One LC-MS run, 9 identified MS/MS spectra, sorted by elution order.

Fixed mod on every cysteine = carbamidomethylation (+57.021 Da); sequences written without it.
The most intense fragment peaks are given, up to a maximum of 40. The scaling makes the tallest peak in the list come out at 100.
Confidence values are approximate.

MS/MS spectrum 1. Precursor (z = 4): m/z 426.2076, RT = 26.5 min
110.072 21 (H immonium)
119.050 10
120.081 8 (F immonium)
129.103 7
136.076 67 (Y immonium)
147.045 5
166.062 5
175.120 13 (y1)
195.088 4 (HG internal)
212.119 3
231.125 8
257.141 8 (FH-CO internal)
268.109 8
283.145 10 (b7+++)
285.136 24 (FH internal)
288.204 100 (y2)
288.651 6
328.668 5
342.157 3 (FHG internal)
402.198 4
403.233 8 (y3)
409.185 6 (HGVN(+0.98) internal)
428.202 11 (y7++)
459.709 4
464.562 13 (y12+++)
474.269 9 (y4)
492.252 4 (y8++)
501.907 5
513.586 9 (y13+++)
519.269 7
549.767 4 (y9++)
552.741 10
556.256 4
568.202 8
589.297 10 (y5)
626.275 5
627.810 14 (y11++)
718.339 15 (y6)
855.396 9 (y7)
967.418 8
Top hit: YFHGVN(+0.98)KHEDADIR
ID confidence: 99%
Modifications: deamidation on N6
Mass error: +6.2 ppm
Explained intensity: 77%

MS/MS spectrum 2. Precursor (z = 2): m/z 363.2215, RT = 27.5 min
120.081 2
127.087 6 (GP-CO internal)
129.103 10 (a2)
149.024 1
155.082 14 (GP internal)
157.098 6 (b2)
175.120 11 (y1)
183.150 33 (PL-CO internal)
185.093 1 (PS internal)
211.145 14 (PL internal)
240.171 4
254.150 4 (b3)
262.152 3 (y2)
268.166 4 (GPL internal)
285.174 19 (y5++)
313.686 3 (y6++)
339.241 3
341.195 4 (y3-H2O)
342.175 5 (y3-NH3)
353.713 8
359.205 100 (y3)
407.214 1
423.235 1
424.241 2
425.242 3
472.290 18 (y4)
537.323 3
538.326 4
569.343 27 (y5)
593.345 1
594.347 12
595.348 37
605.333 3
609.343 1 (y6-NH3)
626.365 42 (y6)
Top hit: VGPLPSR
ID confidence: 99%
Modifications: none
Mass error: +7.3 ppm
Explained intensity: 79%

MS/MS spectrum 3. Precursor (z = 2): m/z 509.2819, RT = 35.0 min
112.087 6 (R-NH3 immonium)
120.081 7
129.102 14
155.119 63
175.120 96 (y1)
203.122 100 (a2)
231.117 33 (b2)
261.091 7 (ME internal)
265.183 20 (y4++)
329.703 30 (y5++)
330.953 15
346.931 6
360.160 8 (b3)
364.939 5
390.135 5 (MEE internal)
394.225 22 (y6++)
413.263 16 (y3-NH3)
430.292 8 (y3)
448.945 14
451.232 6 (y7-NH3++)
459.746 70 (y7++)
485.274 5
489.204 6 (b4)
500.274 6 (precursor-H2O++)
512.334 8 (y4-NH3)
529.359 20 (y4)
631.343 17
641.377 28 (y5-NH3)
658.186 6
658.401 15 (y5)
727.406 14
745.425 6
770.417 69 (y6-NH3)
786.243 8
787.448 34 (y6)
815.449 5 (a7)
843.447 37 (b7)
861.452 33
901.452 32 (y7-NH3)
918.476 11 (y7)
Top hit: VMEEVVRR
ID confidence: 99%
Modifications: none
Mass error: +5.4 ppm
Explained intensity: 77%

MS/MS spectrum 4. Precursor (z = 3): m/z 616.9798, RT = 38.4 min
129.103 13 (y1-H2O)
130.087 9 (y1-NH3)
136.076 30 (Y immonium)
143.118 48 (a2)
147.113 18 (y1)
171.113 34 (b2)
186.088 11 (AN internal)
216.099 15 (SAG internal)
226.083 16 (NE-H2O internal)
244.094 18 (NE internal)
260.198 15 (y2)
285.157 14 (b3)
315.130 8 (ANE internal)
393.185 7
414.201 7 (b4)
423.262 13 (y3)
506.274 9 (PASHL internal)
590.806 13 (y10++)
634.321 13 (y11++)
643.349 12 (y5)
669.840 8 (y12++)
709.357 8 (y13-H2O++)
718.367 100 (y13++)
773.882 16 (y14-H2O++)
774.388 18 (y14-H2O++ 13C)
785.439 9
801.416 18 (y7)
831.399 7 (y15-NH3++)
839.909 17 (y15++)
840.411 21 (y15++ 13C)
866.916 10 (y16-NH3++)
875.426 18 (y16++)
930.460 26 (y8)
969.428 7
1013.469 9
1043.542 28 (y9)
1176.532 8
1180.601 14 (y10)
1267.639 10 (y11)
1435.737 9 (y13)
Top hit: VANEPASHLESAGYYLK
ID confidence: 99%
Modifications: none
Mass error: +6.6 ppm
Explained intensity: 94%

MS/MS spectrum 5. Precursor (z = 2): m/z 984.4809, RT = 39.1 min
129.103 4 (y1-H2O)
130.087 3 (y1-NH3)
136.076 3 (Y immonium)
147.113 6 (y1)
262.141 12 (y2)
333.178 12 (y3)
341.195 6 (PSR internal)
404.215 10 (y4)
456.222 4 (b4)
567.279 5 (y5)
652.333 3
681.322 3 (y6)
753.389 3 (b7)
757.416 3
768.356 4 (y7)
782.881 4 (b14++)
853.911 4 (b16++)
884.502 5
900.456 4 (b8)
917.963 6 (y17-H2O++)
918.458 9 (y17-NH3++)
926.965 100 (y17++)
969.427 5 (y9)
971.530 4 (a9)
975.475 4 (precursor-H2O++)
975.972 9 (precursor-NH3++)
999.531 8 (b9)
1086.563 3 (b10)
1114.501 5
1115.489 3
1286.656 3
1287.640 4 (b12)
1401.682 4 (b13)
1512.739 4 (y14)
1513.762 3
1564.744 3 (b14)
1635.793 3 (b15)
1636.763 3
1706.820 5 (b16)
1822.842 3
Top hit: DPSRPVTFVSNSNYAADK
ID confidence: 99%
Modifications: none
Mass error: +4.5 ppm
Explained intensity: 89%

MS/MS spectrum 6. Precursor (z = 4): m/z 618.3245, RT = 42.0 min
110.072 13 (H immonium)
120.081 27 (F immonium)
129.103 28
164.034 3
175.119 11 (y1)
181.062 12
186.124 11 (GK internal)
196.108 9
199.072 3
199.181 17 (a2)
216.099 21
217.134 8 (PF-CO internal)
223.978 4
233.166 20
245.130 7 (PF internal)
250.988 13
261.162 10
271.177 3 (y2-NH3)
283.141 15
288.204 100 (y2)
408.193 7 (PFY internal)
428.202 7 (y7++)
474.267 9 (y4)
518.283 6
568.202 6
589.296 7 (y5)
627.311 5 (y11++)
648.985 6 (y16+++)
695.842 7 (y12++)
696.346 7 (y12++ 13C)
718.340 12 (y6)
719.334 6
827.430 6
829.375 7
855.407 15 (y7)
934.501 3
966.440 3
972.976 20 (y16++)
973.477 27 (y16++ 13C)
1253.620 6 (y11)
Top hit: LINGKPFYFHGVNKHEDADIR
ID confidence: 90%
Modifications: none
Mass error: +5.5 ppm
Explained intensity: 66%

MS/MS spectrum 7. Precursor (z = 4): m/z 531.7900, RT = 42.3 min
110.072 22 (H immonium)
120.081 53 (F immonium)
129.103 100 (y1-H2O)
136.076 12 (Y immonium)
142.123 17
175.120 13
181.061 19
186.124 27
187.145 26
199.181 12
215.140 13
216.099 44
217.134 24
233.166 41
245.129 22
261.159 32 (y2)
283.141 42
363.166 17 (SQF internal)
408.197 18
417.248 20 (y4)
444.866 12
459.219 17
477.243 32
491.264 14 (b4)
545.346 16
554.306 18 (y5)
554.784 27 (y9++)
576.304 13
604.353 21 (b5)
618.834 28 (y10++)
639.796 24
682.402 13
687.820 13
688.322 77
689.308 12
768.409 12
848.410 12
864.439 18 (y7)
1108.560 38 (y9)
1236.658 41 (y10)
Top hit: KSQFLINGKPFYFHGVNK
ID confidence: 90%
Modifications: none
Mass error: -0.3 ppm
Explained intensity: 45%

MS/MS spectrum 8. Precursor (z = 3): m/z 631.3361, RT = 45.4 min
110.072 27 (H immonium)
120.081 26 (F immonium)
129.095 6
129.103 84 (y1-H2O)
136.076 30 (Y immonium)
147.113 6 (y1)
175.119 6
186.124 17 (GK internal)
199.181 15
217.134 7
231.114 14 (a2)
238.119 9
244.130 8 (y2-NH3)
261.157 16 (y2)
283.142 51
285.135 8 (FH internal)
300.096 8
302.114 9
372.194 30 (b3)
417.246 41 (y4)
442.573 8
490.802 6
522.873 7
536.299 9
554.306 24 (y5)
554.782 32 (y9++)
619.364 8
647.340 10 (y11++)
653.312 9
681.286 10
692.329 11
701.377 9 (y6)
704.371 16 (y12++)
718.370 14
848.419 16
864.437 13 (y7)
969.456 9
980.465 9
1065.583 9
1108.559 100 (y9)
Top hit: (-17.03)-QFLINGKPFYFHGVNK
ID confidence: 99%
Modifications: cyclisation to pyroglutamate on the N-terminus
Mass error: +4.4 ppm
Explained intensity: 68%

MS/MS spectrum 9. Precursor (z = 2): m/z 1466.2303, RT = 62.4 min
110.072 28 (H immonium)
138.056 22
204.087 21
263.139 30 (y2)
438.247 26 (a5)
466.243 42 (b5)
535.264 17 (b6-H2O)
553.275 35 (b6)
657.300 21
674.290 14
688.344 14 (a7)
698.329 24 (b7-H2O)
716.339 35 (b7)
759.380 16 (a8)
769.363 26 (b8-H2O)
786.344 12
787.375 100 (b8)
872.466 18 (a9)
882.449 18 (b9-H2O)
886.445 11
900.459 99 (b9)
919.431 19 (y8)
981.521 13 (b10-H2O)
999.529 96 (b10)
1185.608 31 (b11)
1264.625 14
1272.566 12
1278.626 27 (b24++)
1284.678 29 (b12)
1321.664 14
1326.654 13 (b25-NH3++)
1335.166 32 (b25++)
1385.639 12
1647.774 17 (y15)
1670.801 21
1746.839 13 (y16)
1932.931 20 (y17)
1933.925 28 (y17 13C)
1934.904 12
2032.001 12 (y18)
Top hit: IGSAHSYAIVWVNGVDTLEHEGGYLPF
ID confidence: 90%
Modifications: none
Mass error: +7.5 ppm
Explained intensity: 82%

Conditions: The biological source of the sample is Homo sapiens. Fragmented using HCD.